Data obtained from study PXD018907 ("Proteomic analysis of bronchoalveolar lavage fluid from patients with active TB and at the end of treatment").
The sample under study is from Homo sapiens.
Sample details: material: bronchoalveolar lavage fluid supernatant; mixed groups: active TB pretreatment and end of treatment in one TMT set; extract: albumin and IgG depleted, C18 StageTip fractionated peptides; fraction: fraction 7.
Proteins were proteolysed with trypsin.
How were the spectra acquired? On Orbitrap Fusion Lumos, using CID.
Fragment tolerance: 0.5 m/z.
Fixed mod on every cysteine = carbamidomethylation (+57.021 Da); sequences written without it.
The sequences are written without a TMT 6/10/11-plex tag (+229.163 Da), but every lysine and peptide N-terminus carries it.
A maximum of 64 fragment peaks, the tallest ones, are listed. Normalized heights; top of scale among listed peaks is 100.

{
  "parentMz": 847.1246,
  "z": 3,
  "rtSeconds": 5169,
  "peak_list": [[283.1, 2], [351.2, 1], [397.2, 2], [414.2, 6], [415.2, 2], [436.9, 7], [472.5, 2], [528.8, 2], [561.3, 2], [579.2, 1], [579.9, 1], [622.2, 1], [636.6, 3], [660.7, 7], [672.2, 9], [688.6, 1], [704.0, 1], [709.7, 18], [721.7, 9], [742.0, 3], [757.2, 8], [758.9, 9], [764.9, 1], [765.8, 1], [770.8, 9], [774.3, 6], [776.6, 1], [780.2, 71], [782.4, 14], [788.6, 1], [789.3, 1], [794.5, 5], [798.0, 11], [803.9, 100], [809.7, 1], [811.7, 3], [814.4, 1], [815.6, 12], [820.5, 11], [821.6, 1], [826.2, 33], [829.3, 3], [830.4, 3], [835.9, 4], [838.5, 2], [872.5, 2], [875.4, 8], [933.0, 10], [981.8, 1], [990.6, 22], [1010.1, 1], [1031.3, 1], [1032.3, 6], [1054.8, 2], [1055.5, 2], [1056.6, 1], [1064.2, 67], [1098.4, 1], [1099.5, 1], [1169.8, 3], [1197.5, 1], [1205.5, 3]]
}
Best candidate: KVADALTNAVAHVDDM(ox)PNAL - 95%
PTMs: oxidation on M16
Formula: C104[13C]8H185N27[15N]2O35S
Calculated mass: 2538.3518 Da
Mass error: +0.1 ppm
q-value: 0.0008
Protein's organism: Homo sapiens
Termini: one end was not made by the enzyme
Matched peaks: 414.2 [y4], 415.2 [y4 iso1], 436.9 [b4^2+], 528.8 [b6^2+], 636.6 [b8^2+], 672.2 [b9^2+], 709.7 [b16^3+], 721.7 [b10^2+], 757.2 [b11^2+], 774.3 [y7-NH3], 780.2 [b18^3+], 803.9 [b19^3+], 875.4 [b13^2+], 933.0 [b14^2+]